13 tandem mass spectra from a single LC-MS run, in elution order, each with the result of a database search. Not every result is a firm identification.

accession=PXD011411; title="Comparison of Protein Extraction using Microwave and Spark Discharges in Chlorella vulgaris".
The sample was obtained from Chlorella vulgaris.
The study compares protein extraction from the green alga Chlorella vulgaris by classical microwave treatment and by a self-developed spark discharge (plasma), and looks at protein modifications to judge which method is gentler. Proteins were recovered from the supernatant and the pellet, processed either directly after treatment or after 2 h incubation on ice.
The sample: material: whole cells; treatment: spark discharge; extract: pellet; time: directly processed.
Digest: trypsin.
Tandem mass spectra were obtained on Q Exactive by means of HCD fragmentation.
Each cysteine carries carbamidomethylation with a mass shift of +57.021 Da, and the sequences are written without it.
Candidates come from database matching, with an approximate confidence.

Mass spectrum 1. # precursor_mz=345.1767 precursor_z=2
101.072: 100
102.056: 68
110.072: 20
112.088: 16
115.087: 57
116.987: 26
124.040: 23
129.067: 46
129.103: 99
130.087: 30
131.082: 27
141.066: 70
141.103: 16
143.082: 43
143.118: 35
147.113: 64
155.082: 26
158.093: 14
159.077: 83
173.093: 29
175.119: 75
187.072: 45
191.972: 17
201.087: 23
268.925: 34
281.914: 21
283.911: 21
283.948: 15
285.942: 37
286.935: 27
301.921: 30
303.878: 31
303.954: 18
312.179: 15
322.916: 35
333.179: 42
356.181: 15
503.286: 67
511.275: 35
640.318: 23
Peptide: no peptide assigned

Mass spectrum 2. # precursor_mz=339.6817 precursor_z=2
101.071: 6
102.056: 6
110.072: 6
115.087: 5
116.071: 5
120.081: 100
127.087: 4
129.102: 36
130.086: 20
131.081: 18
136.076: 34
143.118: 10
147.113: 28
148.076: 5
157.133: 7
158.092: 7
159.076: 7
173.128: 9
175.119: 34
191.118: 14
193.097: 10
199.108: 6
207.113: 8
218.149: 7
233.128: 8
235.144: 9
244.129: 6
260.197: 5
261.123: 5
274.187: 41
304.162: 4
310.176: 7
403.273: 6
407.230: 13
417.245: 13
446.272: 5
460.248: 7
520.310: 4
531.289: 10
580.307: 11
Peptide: FAAGGAGK
Confidence in the match: likely
Labelled peaks: Imm-F (120.08), y1-H2O (129.10), y1 (147.11), y1-NH3 (130.09), a2 (191.12), y7 (531.29), y6 (460.25)

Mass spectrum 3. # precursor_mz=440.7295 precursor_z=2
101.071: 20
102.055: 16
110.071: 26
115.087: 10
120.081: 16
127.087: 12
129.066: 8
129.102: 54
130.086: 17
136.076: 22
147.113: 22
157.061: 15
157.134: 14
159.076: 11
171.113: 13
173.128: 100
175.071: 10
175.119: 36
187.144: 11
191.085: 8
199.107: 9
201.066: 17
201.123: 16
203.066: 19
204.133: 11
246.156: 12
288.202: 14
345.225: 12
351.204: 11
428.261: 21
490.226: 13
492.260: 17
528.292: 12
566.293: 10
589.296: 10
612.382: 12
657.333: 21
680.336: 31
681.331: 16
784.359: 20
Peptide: SLNSQFGK
Confidence in the match: very likely
Mods: none; Monoisotopic mass: 879.4450 Da; Precursor mass error: -0.7 ppm; Explained intensity: 41%; Order taken from the database: S1-L2, S4-Q5
Labelled peaks: a2 (173.13), y1-H2O (129.10), y6 (680.34), y1 (147.11), Imm-Q (101.07), y1-NH3 (130.09), b2 (201.12), Imm-F (120.08), y3 (351.20), y2 (204.13), y5 (566.29)

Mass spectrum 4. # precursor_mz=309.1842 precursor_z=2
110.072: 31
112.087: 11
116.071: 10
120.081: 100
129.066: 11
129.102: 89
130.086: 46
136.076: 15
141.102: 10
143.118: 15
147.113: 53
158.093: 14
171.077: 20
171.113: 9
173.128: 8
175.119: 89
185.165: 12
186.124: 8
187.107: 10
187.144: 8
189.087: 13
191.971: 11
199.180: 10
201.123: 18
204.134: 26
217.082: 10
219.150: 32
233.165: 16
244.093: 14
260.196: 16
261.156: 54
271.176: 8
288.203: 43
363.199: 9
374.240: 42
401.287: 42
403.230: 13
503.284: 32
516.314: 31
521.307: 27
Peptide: TLAAGGK
Confidence in the match: very likely
Mods: none; Monoisotopic mass: 616.3544 Da; Precursor mass error: -0.9 ppm; Explained intensity: 33%; Order taken from the database: none
Labelled peaks: y1-H2O (129.10), y3 (261.16), y1 (147.11), y1-NH3 (130.09), y6 (516.31), y2 (204.13), y5 (403.23), y2-NH3 (187.11), a2 (187.14), y2-H2O (186.12)

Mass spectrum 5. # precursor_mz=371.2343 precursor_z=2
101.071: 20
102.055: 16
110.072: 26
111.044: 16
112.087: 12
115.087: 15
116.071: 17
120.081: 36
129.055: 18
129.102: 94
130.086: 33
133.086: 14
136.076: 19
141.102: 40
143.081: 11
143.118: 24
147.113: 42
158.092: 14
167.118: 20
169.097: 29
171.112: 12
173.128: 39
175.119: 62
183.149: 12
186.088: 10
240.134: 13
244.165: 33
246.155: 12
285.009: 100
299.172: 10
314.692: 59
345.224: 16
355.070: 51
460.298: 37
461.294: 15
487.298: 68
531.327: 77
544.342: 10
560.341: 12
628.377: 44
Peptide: IPAAITR
Confidence in the match: toss-up
Labelled peaks: y5 (531.33), y1 (175.12), y6 2+ (314.69), y6 (628.38), y1-NH3 (158.09), int(PAA) (240.13), Imm-R-NH3 (112.09), a2 (183.15)

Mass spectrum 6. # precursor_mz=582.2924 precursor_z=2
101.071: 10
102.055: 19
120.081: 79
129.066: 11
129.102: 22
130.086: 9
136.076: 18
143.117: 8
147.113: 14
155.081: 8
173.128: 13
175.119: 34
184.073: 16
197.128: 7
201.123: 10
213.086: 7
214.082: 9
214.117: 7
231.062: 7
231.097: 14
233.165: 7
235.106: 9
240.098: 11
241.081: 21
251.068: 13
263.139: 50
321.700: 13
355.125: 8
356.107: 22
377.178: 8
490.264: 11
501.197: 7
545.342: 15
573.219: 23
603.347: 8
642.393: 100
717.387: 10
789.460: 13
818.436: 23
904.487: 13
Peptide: unassigned

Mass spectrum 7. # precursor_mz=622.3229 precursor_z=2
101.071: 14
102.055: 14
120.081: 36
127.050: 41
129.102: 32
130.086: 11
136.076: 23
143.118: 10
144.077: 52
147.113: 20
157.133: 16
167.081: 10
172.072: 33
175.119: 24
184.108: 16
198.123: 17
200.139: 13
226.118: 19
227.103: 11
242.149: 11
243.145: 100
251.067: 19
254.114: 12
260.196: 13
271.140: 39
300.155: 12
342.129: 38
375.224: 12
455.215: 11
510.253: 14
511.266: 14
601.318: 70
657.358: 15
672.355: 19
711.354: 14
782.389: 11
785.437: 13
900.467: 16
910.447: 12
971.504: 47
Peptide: unidentified

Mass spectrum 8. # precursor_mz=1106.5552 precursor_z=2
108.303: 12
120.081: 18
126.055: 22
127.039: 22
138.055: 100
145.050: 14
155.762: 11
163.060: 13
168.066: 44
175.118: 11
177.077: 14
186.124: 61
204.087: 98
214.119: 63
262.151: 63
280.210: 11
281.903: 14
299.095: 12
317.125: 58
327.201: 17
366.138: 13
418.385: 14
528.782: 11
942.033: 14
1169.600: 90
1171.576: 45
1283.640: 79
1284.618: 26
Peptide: unknown

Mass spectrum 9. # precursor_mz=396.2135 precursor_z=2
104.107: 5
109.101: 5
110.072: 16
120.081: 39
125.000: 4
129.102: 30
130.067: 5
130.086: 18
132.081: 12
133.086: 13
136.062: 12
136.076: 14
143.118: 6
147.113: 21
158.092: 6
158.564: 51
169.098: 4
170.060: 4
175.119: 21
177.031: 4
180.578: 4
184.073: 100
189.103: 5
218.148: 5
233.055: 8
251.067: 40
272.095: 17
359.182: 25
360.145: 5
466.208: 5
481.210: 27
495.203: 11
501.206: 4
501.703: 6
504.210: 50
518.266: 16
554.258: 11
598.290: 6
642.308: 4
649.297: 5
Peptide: no confident match

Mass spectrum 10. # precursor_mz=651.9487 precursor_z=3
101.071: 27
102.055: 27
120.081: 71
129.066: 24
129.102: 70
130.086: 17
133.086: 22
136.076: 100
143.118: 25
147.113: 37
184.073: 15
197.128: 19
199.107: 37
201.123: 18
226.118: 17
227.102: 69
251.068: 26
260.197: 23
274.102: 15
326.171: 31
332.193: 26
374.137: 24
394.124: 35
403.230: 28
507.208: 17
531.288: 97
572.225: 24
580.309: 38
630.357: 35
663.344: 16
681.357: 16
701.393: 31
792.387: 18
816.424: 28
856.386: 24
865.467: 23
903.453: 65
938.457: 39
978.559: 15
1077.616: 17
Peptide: YDDLPEM[+15.9949]AFYM[+15.9949]NGDIK
Confidence in the match: likely
Labelled peaks: Imm-Y (136.08), Imm-F (120.08), y1-H2O (129.10), y1 (147.11), b3 (394.12), int(DLP) (326.17), Imm-E (102.06), int(PEM[+15.9949]) (374.14), y7 (856.39), y2 (260.20), y7-CH4SO (792.39), y1-NH3 (130.09), b4 (507.21)

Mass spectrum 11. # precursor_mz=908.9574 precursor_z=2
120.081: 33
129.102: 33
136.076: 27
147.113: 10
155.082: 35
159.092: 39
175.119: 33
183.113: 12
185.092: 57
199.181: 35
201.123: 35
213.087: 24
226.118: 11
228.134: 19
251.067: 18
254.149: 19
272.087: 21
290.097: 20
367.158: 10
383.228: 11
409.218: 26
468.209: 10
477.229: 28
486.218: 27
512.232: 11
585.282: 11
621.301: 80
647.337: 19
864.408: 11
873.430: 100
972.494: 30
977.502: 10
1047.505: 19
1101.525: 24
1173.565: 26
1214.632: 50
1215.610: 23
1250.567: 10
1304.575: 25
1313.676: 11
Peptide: SDSLTVIEVPEGIDSQK
Confidence in the match: very likely
Mods: none; Monoisotopic mass: 1815.9102 Da; Precursor mass error: -5.5 ppm; Explained intensity: 37%; Order taken from the database: S1-S3, L4-T5, P10-E11, G12-I13, D14-Q16
Labelled peaks: y8 (873.43), y11 (1214.63), y1-H2O (129.10), y9 (972.49), y4 (477.23), b5-H2O (486.22), y10 (1101.53), b3-H2O (272.09), b3 (290.10), y6 (647.34), int(PEGID) (512.23), y12 (1313.68), b6-H2O (585.28), y1 (147.11)

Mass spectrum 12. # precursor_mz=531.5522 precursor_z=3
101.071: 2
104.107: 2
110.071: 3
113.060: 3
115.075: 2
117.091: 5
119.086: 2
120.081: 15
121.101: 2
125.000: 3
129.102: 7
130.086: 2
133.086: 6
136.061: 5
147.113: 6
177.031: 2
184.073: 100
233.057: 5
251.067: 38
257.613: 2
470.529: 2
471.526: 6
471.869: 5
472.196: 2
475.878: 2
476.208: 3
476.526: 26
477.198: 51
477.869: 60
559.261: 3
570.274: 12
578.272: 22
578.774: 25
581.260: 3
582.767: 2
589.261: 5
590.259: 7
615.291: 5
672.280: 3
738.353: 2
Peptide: unassigned

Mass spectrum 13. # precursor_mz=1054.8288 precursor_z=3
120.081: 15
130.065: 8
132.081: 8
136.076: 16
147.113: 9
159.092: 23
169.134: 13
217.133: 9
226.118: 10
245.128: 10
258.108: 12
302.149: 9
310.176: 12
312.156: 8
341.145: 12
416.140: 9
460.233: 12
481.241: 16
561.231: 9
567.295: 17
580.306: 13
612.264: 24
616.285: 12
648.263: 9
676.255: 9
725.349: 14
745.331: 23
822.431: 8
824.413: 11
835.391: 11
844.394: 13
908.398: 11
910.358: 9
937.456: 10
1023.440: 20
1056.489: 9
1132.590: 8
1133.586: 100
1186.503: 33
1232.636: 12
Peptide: DPQDGYSFLYPFGWQEVPVDGQDIVYK
Confidence in the match: very likely
Mods: none; Monoisotopic mass: 3161.4658 Da; Precursor mass error: -0.4 ppm; Explained intensity: 77%; Order taken from the database: D1-Q3, D4-Y6, S7-F8, P11-E16, P18-V19, G21-V25
Labelled peaks: y10 (1133.59), b10 (1186.50), int(PVDGQD) (612.26), int(PFGWQE) (745.33), Imm-W (159.09), b9 (1023.44), y10 2+ (567.30), Imm-Y (136.08), Imm-F (120.08), y2 (310.18), y11 (1232.64), int(PFGWQ) (616.29), int(QE) (258.11), b3 (341.15), y8-H2O 2+ (460.23), int(PQ) (226.12), y8 (937.46), int(PF) (245.13), int(PFG) (302.15), int(PQDGY) (561.23), int(DGQD) (416.14), b8 (910.36), int(PF-CO) (217.13), b6 (676.26), a6 (648.26), y1 (147.11), int(PVD) (312.16), y7 (822.43)